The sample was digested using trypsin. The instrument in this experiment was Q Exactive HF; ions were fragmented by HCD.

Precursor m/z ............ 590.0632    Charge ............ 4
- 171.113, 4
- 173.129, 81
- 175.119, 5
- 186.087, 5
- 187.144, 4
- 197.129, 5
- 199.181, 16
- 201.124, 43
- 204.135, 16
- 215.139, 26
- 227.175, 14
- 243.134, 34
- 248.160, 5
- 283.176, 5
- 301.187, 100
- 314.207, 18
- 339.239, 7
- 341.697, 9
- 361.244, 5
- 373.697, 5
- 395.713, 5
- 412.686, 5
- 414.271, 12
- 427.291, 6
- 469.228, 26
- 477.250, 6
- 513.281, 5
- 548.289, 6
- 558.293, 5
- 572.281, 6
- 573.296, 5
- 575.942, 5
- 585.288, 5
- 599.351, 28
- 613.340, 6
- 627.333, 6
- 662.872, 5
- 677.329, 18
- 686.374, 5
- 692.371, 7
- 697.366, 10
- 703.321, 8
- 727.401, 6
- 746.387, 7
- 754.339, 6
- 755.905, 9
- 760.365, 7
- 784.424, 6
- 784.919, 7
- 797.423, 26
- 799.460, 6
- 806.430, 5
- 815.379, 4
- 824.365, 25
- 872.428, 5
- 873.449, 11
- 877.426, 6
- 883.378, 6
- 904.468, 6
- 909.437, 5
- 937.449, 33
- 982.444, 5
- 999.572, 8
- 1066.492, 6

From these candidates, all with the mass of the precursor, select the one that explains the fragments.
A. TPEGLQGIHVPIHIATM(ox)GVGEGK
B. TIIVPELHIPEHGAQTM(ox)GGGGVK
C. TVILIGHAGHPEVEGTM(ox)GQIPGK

Option C.

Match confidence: very high, 99%
Explained peaks:
y2: 204.135
y3: 301.187
y4: 414.271
y6: 599.351
y7: 746.387
y7 2+: 373.697
y18 2+: 909.437
b2: 201.124
b3: 314.207
b4: 427.291
b10: 999.572
b12 2+: 613.340
b13 2+: 662.872
b14 2+: 727.401
b15 2+: 755.905
b16 2+: 806.430
y3-H2O: 283.176
y7-CH4SO 2+: 341.697
b16-H2O 2+: 797.423
a2: 173.129
int(IG): 171.113
int(GQ): 186.087
int(IL-CO): 199.181
int(IL): 227.175
Further peaks fit a co-eluting peptide: LEIM(ox)EAC(cam)GIK (2+), giving b2 243.134, y4 477.250, y5 548.289, y6 677.329, y7 824.365, y8 937.449, y9 1066.492